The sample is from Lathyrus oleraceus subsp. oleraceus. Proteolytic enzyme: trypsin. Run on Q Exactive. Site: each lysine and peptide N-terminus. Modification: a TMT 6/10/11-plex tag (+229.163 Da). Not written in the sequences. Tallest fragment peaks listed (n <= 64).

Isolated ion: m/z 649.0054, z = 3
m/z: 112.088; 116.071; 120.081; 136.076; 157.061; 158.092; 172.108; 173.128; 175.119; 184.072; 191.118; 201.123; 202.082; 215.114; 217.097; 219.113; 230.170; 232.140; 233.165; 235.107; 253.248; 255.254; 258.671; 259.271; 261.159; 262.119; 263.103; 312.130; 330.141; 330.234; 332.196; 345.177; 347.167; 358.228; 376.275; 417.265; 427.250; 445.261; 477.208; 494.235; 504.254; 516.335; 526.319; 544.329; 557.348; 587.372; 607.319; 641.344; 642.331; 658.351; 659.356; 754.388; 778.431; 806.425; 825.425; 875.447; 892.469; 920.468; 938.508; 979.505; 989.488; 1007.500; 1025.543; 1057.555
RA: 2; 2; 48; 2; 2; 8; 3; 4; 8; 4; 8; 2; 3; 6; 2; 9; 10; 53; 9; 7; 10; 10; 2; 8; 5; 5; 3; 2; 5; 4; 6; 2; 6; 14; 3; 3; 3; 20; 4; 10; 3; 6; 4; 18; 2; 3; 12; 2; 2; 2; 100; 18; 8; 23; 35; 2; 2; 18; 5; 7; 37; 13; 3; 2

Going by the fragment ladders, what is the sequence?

The precursor ion (m/z 649.0054, charge 3+) has a neutral mass of 1943.994 Da.

Here is the y series, read from the C-terminus and starting from water plus a proton (19.018):
y1 175.119: +156.101 = R
y2 232.140: +57.021 = G
y3 347.167: +115.027 = D
y4 494.235: +147.068 = F
y5 607.319: +113.084 = L/I
y6 754.388: +147.069 = F
y7 825.425: +71.037 = A
y8 938.508: +113.083 = L/I
y9 1025.543: +87.035 = S
Going from the last y ion to the whole peptide (MH+): 919.46 = an unassigned stretch

b series, read from the N-terminus, beginning at a proton (1.007):
b1 358.228: +357.221 = Q with the terminal +229.16
b2 445.261: +87.033 = S
b3 544.329: +99.068 = V
b4 659.356: +115.027 = D
b5 806.425: +147.069 = F
b6 920.468: +114.043 = N
b7 1007.500: +87.032 = S

Result: QSVDFNSIAFLFDGR, 1943.994 Da (calculated). These steps cannot tell L from I.

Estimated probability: 0.99
Assigned peaks:
imm R-NH3: 112.088
imm F: 120.081
y1-NH3: 158.092
int. SI-CO: 173.128
y1: 175.119
int. NS-H2O: 184.072
int. AF-CO: 191.118
int. SI: 201.123
int. NS: 202.082
y2-NH3: 215.114
int. AF: 219.113
intact tag: 230.170
y2: 232.140
int. FL-CO: 233.165
int. DF-CO: 235.107
int. FL: 261.159
int. FN: 262.119
int. DF: 263.103
y3-NH3: 330.141
a1: 330.234
int. IAF: 332.196
y3: 347.167
b1: 358.228
a2: 417.265
b2-H2O: 427.250
b2: 445.261
y4-NH3: 477.208
y4: 494.235
a3: 516.335
b3-H2O: 526.319
b3: 544.329
y5: 607.319
b4-H2O: 641.344
b4-NH3: 642.331
b4: 659.356
y6: 754.388
a5: 778.431
b5: 806.425
y7: 825.425
a6: 892.469
b6: 920.468
y8: 938.508
a7: 979.505
b7-H2O: 989.488
b7: 1007.500
y9: 1025.543